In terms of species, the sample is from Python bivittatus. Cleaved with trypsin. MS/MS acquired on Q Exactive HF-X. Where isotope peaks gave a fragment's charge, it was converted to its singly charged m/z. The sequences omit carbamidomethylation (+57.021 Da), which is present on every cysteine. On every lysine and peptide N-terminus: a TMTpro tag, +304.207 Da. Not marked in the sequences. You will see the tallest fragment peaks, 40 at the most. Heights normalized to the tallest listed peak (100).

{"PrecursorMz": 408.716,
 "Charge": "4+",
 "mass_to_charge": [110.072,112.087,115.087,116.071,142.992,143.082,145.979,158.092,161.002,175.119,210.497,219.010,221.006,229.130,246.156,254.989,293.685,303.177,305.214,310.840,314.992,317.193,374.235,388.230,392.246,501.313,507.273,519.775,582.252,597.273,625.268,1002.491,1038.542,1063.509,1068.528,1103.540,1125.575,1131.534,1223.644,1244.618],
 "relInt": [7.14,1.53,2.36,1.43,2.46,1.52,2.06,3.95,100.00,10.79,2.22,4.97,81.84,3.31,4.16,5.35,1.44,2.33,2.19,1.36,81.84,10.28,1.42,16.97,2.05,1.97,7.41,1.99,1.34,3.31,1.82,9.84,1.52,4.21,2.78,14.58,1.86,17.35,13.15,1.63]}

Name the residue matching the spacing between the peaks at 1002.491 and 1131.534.
Observed difference: 129.043. Matching residue: glutamate (E). Residue mass: 129.043.

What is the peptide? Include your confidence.
SN[+0.9840]SHRDEIAAAR
ID confidence: almost certain, 99%

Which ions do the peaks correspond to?
y_1 +R (175.119), y_2 +A (246.156), y_3 +A (317.193), y_4 +A (388.230), y_5 +I (501.313), y_9 (1038.542), y_9 2+ (519.775), y_10 +S (1125.575), b_1 +S (392.246), b_2 +N[+0.9840] (507.273), b_6 (1002.491), b_7 +E (1131.534), b_8 +I (1244.618), y_1-NH3 (158.092), y_2-NH3 (229.130), a_7 (1103.540), H immonium (110.072), R-NH3 immonium (112.087), cleaved tag (305.214)

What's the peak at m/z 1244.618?
The peak at m/z 1244.618 is assigned to b_8, which represents the first 8 residues (SNSHRDEI), charge 1+.

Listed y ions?
y1, y2, y3, y4, y5, y9 and y10.